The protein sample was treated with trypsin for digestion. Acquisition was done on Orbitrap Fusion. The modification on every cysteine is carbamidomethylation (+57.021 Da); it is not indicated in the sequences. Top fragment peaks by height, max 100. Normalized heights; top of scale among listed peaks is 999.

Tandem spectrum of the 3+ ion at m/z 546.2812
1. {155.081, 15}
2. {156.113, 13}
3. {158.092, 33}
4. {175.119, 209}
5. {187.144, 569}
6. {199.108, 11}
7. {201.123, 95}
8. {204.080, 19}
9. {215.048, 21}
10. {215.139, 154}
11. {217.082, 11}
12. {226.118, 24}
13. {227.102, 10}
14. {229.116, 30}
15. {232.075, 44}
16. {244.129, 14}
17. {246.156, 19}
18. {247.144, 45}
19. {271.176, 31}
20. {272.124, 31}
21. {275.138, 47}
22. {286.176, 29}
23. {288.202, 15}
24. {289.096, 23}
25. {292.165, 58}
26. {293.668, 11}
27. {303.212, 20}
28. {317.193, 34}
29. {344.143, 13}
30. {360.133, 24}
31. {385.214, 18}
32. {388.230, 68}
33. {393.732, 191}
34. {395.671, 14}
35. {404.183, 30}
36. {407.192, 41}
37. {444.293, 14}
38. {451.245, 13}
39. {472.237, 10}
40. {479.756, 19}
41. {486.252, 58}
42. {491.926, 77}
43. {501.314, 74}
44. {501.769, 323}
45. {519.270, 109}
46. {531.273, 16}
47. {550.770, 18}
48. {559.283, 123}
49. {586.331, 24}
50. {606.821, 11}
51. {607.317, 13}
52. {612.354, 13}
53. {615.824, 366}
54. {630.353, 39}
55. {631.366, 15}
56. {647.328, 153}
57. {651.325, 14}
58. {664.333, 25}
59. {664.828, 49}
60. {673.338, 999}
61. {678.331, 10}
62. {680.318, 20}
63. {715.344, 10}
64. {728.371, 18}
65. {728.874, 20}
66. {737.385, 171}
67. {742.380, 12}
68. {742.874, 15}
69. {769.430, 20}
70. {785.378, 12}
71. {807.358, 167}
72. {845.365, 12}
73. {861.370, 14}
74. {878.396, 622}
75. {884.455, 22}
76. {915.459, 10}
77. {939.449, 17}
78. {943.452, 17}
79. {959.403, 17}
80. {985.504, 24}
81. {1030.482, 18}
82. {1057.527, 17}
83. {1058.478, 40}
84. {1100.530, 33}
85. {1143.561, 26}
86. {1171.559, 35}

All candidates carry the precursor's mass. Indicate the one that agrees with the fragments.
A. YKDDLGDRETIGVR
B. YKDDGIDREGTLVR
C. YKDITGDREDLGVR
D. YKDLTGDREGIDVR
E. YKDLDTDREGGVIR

E, YKDLDTDREGGVIR. How many b and y ions does each candidate match? 10 for A, 8 for B, 8 for C, 7 for D and 14 for E.

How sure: high, 99%
Fragment matches: y1 = 175.119 | y2 = 288.202 | y4 = 444.293 | y5 = 501.314 | y6 = 630.353 | y7++ = 393.732 | y8++ = 451.245 | y9++ = 501.769 | y10++ = 559.283 | y11++ = 615.824 | y12++ = 673.338 | y13++ = 737.385 | y13+++ = 491.926 | b2 = 292.165 | b3 = 407.192 | y1-NH3 = 158.092 | y2-NH3 = 271.176 | y7-NH3 = 769.430 | y8-NH3 = 884.455 | y9-NH3 = 985.504 | y10-NH3 = 1100.530 | y10-NH3++ = 550.770 | y11-H2O++ = 606.821 | y11-NH3++ = 607.317 | y12-H2O++ = 664.333 | y12-NH3++ = 664.828 | y13-NH3++ = 728.874 | b2-NH3 = 275.138 | internal DL-CO = 201.123 | internal DT = 217.082 | internal DL = 229.116 | internal KD = 244.129 | internal DLD = 344.143 | internal KDLD = 472.237
Probable second peptide in the scan: TIACQMAAAR (2+), giving b2 = 215.139 | y2 = 246.156 | b3 = 286.176 | y3 = 317.193 | y4 = 388.230 | y5 = 519.270 | y6 = 647.328 | y7 = 807.358 | y8 = 878.396